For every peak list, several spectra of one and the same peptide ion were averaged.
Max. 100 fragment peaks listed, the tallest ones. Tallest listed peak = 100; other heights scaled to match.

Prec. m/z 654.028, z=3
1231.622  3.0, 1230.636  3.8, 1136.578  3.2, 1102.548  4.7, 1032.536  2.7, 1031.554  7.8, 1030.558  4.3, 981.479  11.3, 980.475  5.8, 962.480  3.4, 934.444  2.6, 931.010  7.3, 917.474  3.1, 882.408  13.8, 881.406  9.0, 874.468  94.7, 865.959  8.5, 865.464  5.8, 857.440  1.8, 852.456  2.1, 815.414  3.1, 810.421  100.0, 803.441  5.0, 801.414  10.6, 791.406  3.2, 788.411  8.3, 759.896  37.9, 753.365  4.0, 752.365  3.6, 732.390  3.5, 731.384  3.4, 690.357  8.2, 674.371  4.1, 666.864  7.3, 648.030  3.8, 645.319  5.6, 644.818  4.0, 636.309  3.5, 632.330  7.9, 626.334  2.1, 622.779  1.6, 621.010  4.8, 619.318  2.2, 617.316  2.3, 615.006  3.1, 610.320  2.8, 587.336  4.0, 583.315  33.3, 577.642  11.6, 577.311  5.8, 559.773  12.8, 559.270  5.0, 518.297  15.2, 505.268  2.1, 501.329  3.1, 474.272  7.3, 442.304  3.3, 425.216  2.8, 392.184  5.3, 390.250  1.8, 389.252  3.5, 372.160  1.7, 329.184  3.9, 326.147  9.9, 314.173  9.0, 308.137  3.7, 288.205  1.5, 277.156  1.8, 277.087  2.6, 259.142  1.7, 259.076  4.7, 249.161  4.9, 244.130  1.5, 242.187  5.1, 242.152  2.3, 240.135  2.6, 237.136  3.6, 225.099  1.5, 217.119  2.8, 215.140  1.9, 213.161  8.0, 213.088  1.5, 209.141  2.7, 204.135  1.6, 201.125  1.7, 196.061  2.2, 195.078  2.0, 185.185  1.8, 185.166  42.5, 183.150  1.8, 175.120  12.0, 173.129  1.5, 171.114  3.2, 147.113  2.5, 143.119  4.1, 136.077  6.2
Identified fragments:
  175.12 y1+ +R
  389.25 y3+ +LT
  518.30 y4+ +E
  732.39 y6+ +VD
  962.48 y8+ +TE
  610.32 y10++ +TR
  666.86 y11++ +L
  731.38 y12++ +E
  759.90 y13++ +G
  810.42 y14++ +T
  874.47 y15++ +K
  583.32 y15+++
  931.01 y16++ +I
  621.01 y16+++
  213.16 b2+ +VI
  442.30 b4+ +KT
  259.14 y2-NH3+
  801.41 y14-H2O++
  865.46 y15-H2O++
  865.96 y15-NH3++
  185.17 a2+
  648.03 precursor-H2O+++
  215.14 int. LT
  242.19 int. IK
  390.25 y3+ 13C
Candidate sequences:
* VIKTGELTRTEVDELTR (confident)
Chemical formula: C83H146N24O30; Monoisotopic mass: 1959.0637 Da; Organism: Escherichia coli; Order taken from the database: T8-R9, T10-E11, V12-D13, L15-T16

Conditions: Taxonomy: Escherichia coli. Precursors were fragmented using HCD.